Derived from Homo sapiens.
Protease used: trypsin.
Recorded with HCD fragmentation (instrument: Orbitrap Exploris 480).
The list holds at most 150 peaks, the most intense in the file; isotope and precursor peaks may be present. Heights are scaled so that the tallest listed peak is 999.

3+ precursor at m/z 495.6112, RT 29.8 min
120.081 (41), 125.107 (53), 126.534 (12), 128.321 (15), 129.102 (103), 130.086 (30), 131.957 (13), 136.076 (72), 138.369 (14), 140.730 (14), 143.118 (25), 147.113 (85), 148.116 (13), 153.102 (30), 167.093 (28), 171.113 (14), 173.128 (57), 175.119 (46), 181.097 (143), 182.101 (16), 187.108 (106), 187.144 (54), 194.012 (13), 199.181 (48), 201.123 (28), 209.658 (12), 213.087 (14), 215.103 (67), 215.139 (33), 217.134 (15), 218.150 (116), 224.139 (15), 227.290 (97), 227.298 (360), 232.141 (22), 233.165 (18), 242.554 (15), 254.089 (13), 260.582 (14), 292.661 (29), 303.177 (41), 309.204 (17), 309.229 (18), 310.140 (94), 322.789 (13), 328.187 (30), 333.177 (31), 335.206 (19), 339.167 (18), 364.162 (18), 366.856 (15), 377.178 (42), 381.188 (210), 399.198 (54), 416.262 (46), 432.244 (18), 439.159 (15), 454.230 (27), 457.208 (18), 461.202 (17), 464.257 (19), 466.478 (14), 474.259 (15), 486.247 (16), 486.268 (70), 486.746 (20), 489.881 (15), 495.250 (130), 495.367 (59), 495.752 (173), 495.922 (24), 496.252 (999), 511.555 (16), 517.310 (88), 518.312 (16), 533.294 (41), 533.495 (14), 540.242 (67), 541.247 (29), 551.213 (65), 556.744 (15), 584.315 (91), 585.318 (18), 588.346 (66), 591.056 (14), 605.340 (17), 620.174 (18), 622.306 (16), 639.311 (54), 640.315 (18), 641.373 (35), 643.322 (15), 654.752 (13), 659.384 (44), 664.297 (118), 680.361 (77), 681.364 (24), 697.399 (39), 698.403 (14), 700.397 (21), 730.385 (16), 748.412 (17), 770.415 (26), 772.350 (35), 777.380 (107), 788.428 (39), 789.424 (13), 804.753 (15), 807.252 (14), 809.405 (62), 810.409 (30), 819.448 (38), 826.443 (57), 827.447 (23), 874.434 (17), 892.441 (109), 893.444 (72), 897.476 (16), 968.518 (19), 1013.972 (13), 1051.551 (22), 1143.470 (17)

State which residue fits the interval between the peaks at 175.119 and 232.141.
The gap equals 57.022 and corresponds to glycine (G), which has a residue mass of 57.021.

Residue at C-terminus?
Arginine [R].

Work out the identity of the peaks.
175.12 is y1; 232.14 is y2; 303.18 is y3; 416.26 is y4; 517.31 is y5; 588.35 is y6; 659.38 is y7; 788.43 is y8; 584.32 is b5; 292.66 is b5^2+; 697.40 is b6; 826.44 is b7; 897.48 is b8; 968.52 is b9; 641.37 is y7-18; 770.42 is y8-18; 120.08 is b2-17^2+; 309.20 is b3-18; 1051.55 is b10-18; 518.31 is y5 isotope; 585.32 is b5 isotope; 698.40 is b6 isotope; 789.42 is y8 isotope; 827.45 is b7 isotope

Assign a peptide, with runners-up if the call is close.
1. VRAQEIEAATLAGR [firm, 99%]

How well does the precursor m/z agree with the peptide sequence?
Against the calculated m/z of 495.6108, the error is +0.7 ppm.

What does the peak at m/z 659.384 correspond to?
Ion y7 is the peak at m/z 659.384: the last 7 residues (AATLAGR), charge 1+.

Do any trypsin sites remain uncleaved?
n = 1; after R2.